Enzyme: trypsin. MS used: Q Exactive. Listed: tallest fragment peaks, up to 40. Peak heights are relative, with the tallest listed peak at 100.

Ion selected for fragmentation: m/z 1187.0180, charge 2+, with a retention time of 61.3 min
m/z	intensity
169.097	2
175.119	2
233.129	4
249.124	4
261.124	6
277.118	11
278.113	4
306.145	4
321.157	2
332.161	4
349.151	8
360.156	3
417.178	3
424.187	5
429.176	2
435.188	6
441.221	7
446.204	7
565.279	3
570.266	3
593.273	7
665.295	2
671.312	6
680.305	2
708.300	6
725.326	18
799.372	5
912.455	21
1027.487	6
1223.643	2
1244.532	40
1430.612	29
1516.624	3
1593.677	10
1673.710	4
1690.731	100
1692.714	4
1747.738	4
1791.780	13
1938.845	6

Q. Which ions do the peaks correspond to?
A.
* 175.12 = y1 +R
* 441.22 = y3 +HE
* 570.27 = y4 +E
* 671.31 = y5 +T
* 799.37 = y6 +Q
* 912.46 = y7 +L
* 1027.49 = y8 +D
* 1244.53 = y10 +GC(cam)
* 1430.61 = y11 +W
* 1593.68 = y12 +Y
* 1690.73 = y13 +P
* 1791.78 = y14 +T
* 1938.85 = y15 +F
* 306.15 = b3 +SAF
* 435.19 = b4 +E
* 1673.71 = y13-NH3
* 417.18 = b4-H2O
* 665.30 = b6-H2O
* 233.13 = int. PY-CO
* 249.12 = int. FT
* 261.12 = int. PY
* 277.12 = int. FE
* 424.19 = int. FEF

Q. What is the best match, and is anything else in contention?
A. SAFEFTPYWGC(cam)DLQTEHER, 0.99

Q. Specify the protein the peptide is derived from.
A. Asparagine--tRNA ligase (asnS, A0AAE6M6Y3, Treponema phagedenis), residues 332 to 350.